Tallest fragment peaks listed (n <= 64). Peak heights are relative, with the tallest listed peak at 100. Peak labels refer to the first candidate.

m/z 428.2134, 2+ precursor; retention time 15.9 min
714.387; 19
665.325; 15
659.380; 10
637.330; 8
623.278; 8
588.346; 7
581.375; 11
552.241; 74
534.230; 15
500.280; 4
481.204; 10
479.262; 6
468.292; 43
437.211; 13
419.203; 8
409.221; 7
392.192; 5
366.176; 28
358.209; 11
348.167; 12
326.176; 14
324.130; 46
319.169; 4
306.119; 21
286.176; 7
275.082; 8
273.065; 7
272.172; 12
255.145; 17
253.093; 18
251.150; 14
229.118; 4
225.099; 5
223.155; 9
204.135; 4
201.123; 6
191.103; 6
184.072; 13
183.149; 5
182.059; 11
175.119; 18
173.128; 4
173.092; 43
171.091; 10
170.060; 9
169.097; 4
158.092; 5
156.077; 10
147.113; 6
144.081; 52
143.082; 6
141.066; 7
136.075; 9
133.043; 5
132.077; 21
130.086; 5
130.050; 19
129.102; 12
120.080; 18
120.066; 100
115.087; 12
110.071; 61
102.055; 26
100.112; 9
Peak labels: {"y1 +T": 120.066, "y2 +A": 191.103, "b3 +ADH": 324.130, "b4 +L": 437.211, "b5 +D": 552.241, "b6 +L": 665.325, "y1-H2O": 102.055, "y2-H2O": 173.092, "y3-H2O": 286.176, "y6-H2O++": 326.176, "b3-H2O": 306.119, "b5-H2O": 534.230, "a4": 409.221, "a6": 637.330, "int. LD-CO": 201.123, "int. HL-CO": 223.155, "int. DH-CO": 225.099, "int. LD": 229.118, "int. HL": 251.150, "int. DH": 253.093, "int. DHL": 366.176, "int. HLDL": 479.262, "int. DHLD": 481.204, "imm H": 110.071}
Potential peptides:
  ADHLDLAT	98%
Chemical formula: C36H58N10O14 | Theoretical neutral mass: 854.4134 Da | Share of listed intensity explained: 55% | Backbone bonds with an ion: 5 of 7 | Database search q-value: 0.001 | Species: Mus musculus | Neutral mass: 854.412 Da | Peptide ends: one end was not made by the enzyme

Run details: Taxonomy: Mus musculus. Protein digestion was performed with trypsin. Peptides were fragmented with HCD and the spectra were recorded on Q Exactive HF.